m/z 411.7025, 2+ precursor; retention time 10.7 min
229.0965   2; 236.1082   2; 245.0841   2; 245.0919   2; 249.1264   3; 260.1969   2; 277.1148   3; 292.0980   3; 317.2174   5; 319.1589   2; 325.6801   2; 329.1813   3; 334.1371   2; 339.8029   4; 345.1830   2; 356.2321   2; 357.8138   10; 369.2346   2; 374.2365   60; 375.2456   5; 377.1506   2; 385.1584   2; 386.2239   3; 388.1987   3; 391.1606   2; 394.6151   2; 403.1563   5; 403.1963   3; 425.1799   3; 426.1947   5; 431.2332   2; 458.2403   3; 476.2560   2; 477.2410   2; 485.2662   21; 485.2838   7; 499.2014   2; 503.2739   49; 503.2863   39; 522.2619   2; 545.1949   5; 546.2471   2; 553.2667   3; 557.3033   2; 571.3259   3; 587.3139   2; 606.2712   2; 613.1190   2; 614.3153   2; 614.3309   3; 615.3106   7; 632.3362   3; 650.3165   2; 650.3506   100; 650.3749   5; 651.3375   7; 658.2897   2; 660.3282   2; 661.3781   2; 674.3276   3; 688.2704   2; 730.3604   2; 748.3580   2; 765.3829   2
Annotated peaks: y2 +LK 260.1969, y3 +G 317.2174, y4 +G 374.2365, y5 +E 503.2863, y6 +F 650.3506, y6^2 325.6801, y7 +D 765.3829, y4-H2O 356.2321, y5-H2O 485.2662, y6-H2O 632.3362, y7-NH3 748.3580, b6-H2O 545.1949, b7-H2O 658.2897, parent-NH3^2 403.1963, internal FEG 334.1371, internal FEGG 391.1606
Sequence: GDFEGGLK [0.99]
PTMs: none
Mass error: -1.8 ppm
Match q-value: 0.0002
Precursor neutral mass: 821.390 Da

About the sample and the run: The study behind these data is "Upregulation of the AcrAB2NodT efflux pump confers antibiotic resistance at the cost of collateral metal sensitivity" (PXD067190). Taxonomy: Caulobacter vibrioides. Conditions of this sample: material: whole cells (total protein fraction). Digested with trypsin. The data come from timsTOF Pro.